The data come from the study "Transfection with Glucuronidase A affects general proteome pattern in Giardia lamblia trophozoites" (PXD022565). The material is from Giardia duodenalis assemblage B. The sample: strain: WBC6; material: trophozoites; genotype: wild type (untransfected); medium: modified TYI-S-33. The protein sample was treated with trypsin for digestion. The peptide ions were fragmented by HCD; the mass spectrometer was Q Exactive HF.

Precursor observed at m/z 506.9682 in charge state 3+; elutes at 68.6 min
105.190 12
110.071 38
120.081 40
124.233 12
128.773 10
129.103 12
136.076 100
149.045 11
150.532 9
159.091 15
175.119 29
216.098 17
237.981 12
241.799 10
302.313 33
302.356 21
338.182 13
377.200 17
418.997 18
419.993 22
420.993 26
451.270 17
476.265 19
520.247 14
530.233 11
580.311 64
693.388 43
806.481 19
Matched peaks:
175.119,y1 +R
338.182,y2 +Y
451.270,y3 +L
580.311,y4 +E
693.388,y5 +L
806.481,y6 +L
216.098,b2 +TN
136.076,Imm-Y
Sequence: TNLLSAILLELYR
Confidence: 99%
Competing matches: n/a
Formula: C70H119N17O20
Share of listed intensity explained: 46%
Measured neutral mass: 1517.883 Da